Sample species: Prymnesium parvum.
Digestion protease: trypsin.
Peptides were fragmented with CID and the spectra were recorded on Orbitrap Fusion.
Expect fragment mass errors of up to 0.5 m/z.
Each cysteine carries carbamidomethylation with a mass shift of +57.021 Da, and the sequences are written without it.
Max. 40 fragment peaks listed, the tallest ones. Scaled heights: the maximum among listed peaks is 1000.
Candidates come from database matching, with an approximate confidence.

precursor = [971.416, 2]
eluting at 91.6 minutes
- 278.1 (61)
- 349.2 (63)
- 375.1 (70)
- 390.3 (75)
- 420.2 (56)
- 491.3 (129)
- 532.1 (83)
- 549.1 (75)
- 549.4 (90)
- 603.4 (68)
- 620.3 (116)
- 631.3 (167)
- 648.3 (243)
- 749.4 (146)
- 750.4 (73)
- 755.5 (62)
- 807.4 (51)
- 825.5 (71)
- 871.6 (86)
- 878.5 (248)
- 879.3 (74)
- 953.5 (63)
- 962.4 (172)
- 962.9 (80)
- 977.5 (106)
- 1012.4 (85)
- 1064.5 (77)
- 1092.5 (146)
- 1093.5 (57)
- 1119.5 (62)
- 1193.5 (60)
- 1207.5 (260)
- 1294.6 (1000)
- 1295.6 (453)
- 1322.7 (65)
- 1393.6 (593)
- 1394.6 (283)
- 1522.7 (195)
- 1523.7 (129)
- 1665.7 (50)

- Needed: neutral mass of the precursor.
  Evaluating 2 × (m/z − 1.00728) gives 1940.817 Da.

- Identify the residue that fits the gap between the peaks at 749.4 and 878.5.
  Here the gap is 129.1, a match for glutamate (E) with its residue mass of 129.0.

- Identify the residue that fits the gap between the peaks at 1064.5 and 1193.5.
  The gap comes to 129.0. The residue that fits is glutamate (E), residue mass 129.0.

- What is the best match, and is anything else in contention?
  1. YNAAEVSDDVEEETGWK, 0.99

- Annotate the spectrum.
  y3 (390.3), y4 (491.3), y5 (620.3), y6 (749.4), y7 (878.5), y8 (977.5), y9 (1092.5), y10 (1207.5), y11 (1294.6), y12 (1393.6), y13 (1522.7), b2 (278.1), b3 (349.2), b4 (420.2), b5 (549.4), b6 (648.3), b10 (1064.5), b11 (1193.5), b12 (1322.7), y5-17 (603.4), b5-17 (532.1), b6-17 (631.3), precursor-18(2+) (962.4), y6 13C (750.4), y7 13C (879.3), y9 13C (1093.5), y11 13C (1295.6), y12 13C (1394.6), y13 13C (1523.7)

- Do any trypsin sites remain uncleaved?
  It has none.

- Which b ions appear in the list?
  b2, b3, b4, b5, b6, b10, b11 and b12.

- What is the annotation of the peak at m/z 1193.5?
  The peak at m/z 1193.5 is assigned to b11, which represents the first 11 residues (YNAAEVSDDVE), charge 1+.

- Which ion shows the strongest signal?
  m/z 1294.6 is labelled y11, which refers to the last 11 residues (SDDVEEETGWK), charge 1+.